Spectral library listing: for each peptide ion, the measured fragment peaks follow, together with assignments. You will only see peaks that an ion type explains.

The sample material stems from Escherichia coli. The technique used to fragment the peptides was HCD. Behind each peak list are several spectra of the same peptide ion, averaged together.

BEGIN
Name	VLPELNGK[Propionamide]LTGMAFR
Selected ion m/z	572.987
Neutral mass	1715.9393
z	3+
120.0811 / 18 imm F
175.1188 / 16 y1
185.1647 / 100 a2
213.1594 / 30 b2
502.2662 / 37 y13^3
502.5998 / 41 y13^3 isotope
581.2860 / 42 y5
639.8467 / 25 y11^2
682.3331 / 64 y6
704.3721 / 17 y12^2
752.8934 / 20 y13^2
795.4186 / 34 y7
END
Conf.: 0.99

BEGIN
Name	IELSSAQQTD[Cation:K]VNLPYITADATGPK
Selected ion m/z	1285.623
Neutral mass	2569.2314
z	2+
129.1024 / 15 y1-H2O
147.1125 / 10 y1
155.0810 / 14 int(GP)
215.1392 / 43 a2
226.1551 / 18 y2-H2O
233.1277 / 11 int(PY-CO)
243.1342 / 100 b2
244.1657 / 56 y2
261.1243 / 18 int(PY)
301.1872 / 65 y3
356.2169 / 16 b3
402.2352 / 41 y4
473.2726 / 49 y5
588.2998 / 23 y6
760.3834 / 26 y8
1133.5828 / 31 y11
END
Conf.: 0.99